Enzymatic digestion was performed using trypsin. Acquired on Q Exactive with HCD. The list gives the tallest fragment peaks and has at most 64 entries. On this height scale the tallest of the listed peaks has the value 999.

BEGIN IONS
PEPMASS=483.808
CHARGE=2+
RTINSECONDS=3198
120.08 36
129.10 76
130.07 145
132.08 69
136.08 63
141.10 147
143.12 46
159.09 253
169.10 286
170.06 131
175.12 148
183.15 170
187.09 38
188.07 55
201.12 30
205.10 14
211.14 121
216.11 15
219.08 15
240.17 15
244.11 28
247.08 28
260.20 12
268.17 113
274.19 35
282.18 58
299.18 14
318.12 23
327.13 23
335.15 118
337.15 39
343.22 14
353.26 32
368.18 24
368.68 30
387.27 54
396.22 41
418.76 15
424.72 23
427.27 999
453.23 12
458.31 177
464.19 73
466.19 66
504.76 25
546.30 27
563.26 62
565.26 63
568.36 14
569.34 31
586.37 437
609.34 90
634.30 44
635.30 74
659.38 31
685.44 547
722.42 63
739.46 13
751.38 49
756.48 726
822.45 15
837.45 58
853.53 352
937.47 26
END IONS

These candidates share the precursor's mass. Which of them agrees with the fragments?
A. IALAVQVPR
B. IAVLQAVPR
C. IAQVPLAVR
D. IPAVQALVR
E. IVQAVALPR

D
Tally of matched b and y ions: 3 for A, 3 for B, 5 for C, 12 for D and 3 for E.

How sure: near certain
Fragment matches: 141.10: PA-28 internal | 169.10: PA internal | 175.12: y1 | 183.15: a2 | 211.14: b2 | 268.17: PAV internal | 274.19: y2 | 282.18: b3 | 343.22: y6^2 | 387.27: y3 | 396.22: PAVQ internal | 418.76: y8-17^2 | 427.27: y8^2 | 458.31: y4 | 569.34: y5-17 | 586.37: y5 | 685.44: y6 | 756.48: y7 | 853.53: y8